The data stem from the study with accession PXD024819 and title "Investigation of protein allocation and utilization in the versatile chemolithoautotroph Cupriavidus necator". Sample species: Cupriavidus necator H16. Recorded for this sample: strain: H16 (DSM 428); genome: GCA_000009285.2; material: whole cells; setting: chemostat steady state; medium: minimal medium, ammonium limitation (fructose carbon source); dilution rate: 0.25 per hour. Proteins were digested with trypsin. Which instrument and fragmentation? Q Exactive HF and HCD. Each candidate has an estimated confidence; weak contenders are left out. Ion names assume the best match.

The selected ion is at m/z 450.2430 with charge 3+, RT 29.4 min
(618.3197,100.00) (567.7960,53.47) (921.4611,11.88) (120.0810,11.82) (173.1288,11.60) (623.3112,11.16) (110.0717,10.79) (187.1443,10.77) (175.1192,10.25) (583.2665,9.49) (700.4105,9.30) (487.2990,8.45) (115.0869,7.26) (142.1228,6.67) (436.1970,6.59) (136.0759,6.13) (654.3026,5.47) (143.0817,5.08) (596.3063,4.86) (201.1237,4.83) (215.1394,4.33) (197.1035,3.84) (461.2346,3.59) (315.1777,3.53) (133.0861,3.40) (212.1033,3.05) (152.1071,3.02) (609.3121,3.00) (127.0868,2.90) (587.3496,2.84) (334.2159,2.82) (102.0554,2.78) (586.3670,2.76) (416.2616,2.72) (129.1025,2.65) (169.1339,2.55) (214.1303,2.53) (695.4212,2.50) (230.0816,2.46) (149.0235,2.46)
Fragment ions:
imm F 120.0810
y1+ 175.1192
a2+ 187.1443
internal GR 214.1303
b2+ 215.1394
internal TGR 315.1777
y3+ 436.1970
y8++ 461.2346
y10++ 567.7960
y4+ 583.2665
y11-H2O++ 609.3121
y11++ 618.3197
y5+ 654.3026
b7+ 695.4212
y8+ 921.4611
Best candidate: LTGRPGLAFC[+57.0215]TR (0.99)
Modifications: carbamidomethylation on C10
Chemical formula: C58H97N19O16S
Calculated monoisotopic mass: 1347.7081 Da
Explained intensity: 65%
Backbone bonds with an ion: 7 of 11
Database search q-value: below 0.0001
Source protein: Acetolactate synthase large subunit (H16_A2231, Q0K9J3)
Protein's organism: Cupriavidus necator